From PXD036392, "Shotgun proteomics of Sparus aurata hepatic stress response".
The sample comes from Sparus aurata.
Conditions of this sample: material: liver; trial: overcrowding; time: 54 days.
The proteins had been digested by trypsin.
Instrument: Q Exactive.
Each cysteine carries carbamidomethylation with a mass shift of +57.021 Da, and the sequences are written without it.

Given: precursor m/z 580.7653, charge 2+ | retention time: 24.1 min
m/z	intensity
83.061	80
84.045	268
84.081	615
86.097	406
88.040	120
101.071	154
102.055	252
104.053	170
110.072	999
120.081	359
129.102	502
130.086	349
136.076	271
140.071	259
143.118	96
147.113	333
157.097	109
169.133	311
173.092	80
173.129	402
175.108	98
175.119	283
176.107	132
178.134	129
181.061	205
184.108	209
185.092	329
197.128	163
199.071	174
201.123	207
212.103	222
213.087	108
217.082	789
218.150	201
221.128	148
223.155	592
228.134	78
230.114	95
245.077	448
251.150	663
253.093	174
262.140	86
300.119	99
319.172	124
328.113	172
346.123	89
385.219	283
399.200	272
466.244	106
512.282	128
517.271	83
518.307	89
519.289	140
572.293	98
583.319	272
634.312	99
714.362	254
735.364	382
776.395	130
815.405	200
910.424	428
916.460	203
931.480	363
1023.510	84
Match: DETTMALHDK
How sure: 99%
Modified residues: none; Chemical formula: C47H77N13O19S; Monoisotopic mass: 1159.5179 Da; Precursor mass error: -1.6 ppm; Intensity explained: 44%; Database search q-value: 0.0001; From protein: adenosine kinase (ADK, A0A671YU26); Protein positions: 295-304; Organism: Sparus aurata; Precursor neutral mass: 1159.516 Da; Residues the ladder does not order: D1-E2
Peak labels: y(1) (147.113), y(2) (262.140), y(3) (399.200), y(4) (512.282), y(5) (583.319), y(6) (714.362), y(7) (815.405), y(8) (916.460), b(2) (245.077), b(3) (346.123), y(1)-H2O (129.102), y(1)-NH3 (130.086), b(3)-H2O (328.113), a(1) (88.040), a(2) (217.082), imm E-H2O (84.045), imm K-NH3 (84.081), imm L/I (86.097), imm E (102.055), imm M (104.053), imm H (110.072)